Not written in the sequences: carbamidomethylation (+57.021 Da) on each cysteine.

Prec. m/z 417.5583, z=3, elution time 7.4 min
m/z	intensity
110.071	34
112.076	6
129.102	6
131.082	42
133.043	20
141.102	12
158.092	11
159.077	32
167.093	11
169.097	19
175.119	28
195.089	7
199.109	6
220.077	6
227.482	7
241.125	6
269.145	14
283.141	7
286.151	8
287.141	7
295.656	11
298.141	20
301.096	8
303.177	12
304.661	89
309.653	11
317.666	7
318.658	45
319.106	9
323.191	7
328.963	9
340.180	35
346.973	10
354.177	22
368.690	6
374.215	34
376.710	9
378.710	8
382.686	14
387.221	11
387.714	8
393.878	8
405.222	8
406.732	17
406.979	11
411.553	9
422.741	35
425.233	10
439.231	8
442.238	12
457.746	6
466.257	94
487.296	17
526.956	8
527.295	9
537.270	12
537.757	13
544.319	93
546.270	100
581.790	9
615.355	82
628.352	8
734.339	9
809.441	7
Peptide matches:
1) RKATDAAYQAR - 70%
What each peak is:
- 175.119: y1
- 374.215: y3
- 537.270: y4
- 269.145: y4^2
- 304.661: y5^2
- 340.180: y6^2
- 439.231: b8^2
- 158.092: y1-NH3
- 411.553: prec-H2O^3

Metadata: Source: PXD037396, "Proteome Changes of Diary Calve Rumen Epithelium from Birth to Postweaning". Organism of origin: Bos taurus. The study follows how the rumen epithelium of dairy calves changes in protein make-up from birth to after weaning. Male Holstein calves were sampled at day 0, 30, 60 and 90 of age, five per age. Their rumen epithelium was profiled by label-free shotgun proteomics. Sample details: strain: Holstein; material: rumen epithelium. Digested with trypsin. For these measurements the instrument was Q Exactive HF and fragmentation was done by HCD.